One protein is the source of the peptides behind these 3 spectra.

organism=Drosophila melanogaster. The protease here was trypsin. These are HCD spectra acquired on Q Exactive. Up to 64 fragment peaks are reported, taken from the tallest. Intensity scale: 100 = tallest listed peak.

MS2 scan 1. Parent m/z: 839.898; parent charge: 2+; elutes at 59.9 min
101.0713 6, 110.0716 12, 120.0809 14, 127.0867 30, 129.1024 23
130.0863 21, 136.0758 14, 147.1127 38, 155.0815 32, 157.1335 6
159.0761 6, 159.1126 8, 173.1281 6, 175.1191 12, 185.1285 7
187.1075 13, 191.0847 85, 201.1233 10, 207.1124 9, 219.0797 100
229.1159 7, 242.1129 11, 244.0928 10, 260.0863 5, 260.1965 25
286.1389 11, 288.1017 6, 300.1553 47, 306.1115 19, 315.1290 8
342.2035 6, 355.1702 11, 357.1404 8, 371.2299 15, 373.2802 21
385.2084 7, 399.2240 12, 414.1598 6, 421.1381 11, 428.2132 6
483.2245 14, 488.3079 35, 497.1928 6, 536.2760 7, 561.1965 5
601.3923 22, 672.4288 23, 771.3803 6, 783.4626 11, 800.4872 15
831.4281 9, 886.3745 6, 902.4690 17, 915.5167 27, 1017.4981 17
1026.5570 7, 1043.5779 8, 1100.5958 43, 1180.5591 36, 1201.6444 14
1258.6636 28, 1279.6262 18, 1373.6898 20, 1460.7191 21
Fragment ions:
- 147.1127: y1
- 260.1965: y2
- 373.2802: y3
- 488.3079: y4
- 601.3923: y5
- 672.4288: y6
- 800.4872: y7
- 915.5167: y8
- 1043.5779: y9
- 1100.5958: y10
- 1201.6444: y11
- 1258.6636: y12
- 1373.6898: y13
- 1460.7191: y14
- 219.0797: b2
- 306.1115: b3
- 421.1381: b4
- 129.1024: y1-H2O
- 130.0863: y1-NH3
- 783.4626: y7-NH3
- 155.0815: b2-CH4SO
- 242.1129: b3-CH4SO
- 288.1017: b3-H2O
- 357.1404: b4-CH4SO
- 414.1598: b5-CH4SO
- 561.1965: b6-H2O
- 191.0847: a2
- 157.1335: internal-AL-CO
- 159.0761: internal-AS
- 185.1285: internal-AL
- 201.1233: internal-LD-CO
- 229.1159: internal-LD
- 244.0928: internal-QD
- 260.0863: internal-SDG
- 300.1553: internal-ALD
- 315.1290: internal-DQA
- 342.2035: internal-LDL
- 428.2132: internal-DQAL
- 101.0713: immonium Q
Possible identities:
#1 M[Oxidation]ASDGTGQDQALDLLK: 0.99

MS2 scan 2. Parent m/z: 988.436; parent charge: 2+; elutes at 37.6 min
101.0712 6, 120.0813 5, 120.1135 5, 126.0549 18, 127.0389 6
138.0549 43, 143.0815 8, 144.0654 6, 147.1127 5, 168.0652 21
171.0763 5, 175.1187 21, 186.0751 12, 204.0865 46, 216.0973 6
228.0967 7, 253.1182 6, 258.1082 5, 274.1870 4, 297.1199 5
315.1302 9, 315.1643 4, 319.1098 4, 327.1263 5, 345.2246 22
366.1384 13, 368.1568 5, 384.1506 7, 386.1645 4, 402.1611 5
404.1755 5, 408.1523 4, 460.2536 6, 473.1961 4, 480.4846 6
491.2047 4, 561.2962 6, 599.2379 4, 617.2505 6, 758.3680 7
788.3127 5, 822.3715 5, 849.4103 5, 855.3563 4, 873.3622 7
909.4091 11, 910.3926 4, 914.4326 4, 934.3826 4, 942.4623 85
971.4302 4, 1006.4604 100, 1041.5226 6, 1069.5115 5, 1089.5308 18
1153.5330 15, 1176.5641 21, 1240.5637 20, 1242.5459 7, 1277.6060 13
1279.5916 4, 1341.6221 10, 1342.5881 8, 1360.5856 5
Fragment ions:
- 175.1187: y1
- 274.1870: y2
- 345.2246: y3
- 460.2536: y4
- 561.2962: y5
- 822.3715: y8
- 909.4091: y9
- 1006.4604: y10
- 1153.5330: y11
- 1240.5637: y12
- 942.4623: y10-CH4SO
- 1089.5308: y11-CH4SO
- 1176.5641: y12-CH4SO
- 1277.6060: y13-CH4SO
- 228.0967: b3-H2O
- 315.1302: b4-H2O
- 402.1611: b5-H2O
- 617.2505: b7-H2O
- 404.1755: internal-SSQT
- 101.0712: immonium Q
- 120.0813: immonium F
Possible identities:
#1 GSTSSSQTSFPSGGM[Oxidation]TDAVR: 0.99

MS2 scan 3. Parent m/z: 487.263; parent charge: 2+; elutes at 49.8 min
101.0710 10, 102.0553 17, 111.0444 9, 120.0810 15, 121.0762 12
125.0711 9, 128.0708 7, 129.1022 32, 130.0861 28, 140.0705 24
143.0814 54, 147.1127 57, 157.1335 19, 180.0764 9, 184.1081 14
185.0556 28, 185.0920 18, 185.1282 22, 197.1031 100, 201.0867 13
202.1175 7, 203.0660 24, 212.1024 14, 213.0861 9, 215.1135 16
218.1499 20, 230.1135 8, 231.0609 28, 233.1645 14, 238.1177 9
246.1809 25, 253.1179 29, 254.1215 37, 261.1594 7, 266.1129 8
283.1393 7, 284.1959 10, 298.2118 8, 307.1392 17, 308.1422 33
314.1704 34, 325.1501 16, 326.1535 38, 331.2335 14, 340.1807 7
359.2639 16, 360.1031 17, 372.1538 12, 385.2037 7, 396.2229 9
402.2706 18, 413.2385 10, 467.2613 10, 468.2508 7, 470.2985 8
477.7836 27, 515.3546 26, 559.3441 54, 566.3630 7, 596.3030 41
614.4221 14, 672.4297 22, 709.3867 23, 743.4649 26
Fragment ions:
- 147.1127: y1
- 218.1499: y2
- 331.2335: y3
- 402.2706: y4
- 515.3546: y5
- 614.4221: y6
- 743.4649: y7
- 231.0609: b2
- 360.1031: b3
- 129.1022: y1-H2O
- 130.0861: y1-NH3
- 203.0660: a2
- 284.1959: internal-VIA
- 298.2118: internal-IAL
- 413.2385: internal-EVIA
- 102.0553: immonium E
Possible identities:
#1 DDEVIALAK: 0.99

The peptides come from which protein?
Transcription elongation factor S-II (TfIIS, P20232).

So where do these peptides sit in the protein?
MASDGTGQDQALDLLK (17-32), DDEVIALAK (62-70), GSTSSSQTSFPSGGMTDAVR (135-154).

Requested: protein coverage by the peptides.
Sequence coverage is 14% (45 of 313 residues).